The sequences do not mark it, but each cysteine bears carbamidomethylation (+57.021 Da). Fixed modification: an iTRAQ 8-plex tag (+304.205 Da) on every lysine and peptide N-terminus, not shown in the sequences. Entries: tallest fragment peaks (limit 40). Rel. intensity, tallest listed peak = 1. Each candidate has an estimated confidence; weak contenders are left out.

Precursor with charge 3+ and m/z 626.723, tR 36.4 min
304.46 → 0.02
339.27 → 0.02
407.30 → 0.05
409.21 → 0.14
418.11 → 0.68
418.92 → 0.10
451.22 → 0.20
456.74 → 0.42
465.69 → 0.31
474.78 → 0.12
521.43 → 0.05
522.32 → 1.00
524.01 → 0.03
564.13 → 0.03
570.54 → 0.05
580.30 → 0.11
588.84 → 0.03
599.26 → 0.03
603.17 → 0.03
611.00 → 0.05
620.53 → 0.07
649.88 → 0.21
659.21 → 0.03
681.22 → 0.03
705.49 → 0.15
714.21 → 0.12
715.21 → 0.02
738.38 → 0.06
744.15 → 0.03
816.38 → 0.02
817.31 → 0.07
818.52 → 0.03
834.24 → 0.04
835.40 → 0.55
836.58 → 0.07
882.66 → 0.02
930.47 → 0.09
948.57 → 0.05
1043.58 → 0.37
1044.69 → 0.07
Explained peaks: 418.11 is y5++, 451.22 is y1, 456.74 is b6-H2O++, 465.69 is b6++, 474.78 is y6++, 522.32 is b7++, 580.30 is y2, 599.26 is b9++, 649.88 is b10++, 681.22 is y3, 705.49 is b11-H2O++, 714.21 is b11++, 738.38 is y4, 817.31 is y5-H2O, 835.40 is y5, 836.58 is y5 iso1, 930.47 is b6, 948.57 is y6, 1043.58 is b7, 1044.69 is b7 iso1
Rank 1: NILVSVLPGTEK (confident)
Mods: only the fixed ones
Formula: C71[13C]14H148N20[15N]2O24
Monoisotopic mass: 1877.1447 Da
Intensity explained: 84%
Taxon: Saccharomyces cerevisiae
Precursor neutral mass: 1877.147 Da
Order not shown by the fragments: N1-V6

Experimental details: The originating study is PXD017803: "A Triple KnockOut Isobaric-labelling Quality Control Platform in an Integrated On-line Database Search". Sample organism: Saccharomyces cerevisiae. Enzyme used for proteolysis: trypsin. Precursors were fragmented using CID. Fragment m/z values are accurate only to about 0.5.